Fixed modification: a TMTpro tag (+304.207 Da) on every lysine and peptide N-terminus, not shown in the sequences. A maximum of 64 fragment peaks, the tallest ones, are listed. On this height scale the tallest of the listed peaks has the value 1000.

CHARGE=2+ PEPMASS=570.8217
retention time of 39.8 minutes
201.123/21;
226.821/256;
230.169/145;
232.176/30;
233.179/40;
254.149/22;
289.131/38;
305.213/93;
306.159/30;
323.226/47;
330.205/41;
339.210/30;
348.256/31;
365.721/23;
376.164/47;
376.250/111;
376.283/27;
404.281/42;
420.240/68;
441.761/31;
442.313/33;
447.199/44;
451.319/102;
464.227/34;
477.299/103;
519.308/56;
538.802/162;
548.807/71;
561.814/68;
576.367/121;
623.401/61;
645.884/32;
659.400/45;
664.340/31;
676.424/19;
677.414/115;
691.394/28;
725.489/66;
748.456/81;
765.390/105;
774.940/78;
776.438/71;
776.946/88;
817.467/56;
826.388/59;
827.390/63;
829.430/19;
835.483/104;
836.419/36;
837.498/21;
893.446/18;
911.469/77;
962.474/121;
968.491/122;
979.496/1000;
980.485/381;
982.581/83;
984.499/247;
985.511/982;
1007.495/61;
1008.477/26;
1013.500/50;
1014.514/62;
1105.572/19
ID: ATVTASMR (prob. 0.99)
Formula: C41[13C]7H86N12[15N]2O15S; Backbone bonds with an ion: 6 of 7; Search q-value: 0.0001; Stretches of unproven order: M7-R8
Marked peaks:
201.123/21 = ?;
226.821/256 = ?;
230.169/145 = ?;
232.176/30 = ?;
233.179/40 = ?;
254.149/22 = ?;
289.131/38 = y2-NH3+;
305.213/93 = whole tag;
306.159/30 = y2+;
323.226/47 = ?;
330.205/41 = ?;
339.210/30 = ?;
348.256/31 = a1+;
365.721/23 = ?;
376.164/47 = y3-NH3+;
376.250/111 = b1+;
376.283/27 = ?;
404.281/42 = ?;
420.240/68 = ?;
441.761/31 = ?;
442.313/33 = ?;
447.199/44 = y4-NH3+;
451.319/102 = ?;
464.227/34 = y4+;
477.299/103 = b2+;
519.308/56 = ?;
538.802/162 = ?;
548.807/71 = ?;
561.814/68 = precursor-H2O++;
576.367/121 = b3+;
623.401/61 = ?;
645.884/32 = ?;
659.400/45 = b4-H2O+;
664.340/31 = y6+;
676.424/19 = ?;
677.414/115 = b4+;
691.394/28 = ?;
725.489/66 = ?;
748.456/81 = b5+;
765.390/105 = y7+;
774.940/78 = ?;
776.438/71 = ?;
776.946/88 = ?;
817.467/56 = b6-H2O+;
826.388/59 = ?;
827.390/63 = ?;
829.430/19 = ?;
835.483/104 = b6+;
836.419/36 = ?;
837.498/21 = ?;
893.446/18 = ?;
911.469/77 = ?;
962.474/121 = ?;
968.491/122 = ?;
979.496/1000 = ?;
980.485/381 = ?;
982.581/83 = ?;
984.499/247 = ?;
985.511/982 = ?;
1007.495/61 = ?;
1008.477/26 = ?;
1013.500/50 = ?;
1014.514/62 = ?;
1105.572/19 = ?

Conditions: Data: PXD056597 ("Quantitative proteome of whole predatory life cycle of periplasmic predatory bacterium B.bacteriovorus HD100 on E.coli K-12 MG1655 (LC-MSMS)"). organism=Bdellovibrio bacteriovorus HD100. Experimental condition: strain: HD100 and K-12 MG1655; material: cell pellet; genotype: wild type; medium: Ca/HEPES buffer. The digesting enzyme was trypsin. The experiment used Orbitrap Fusion Lumos as its mass spectrometer.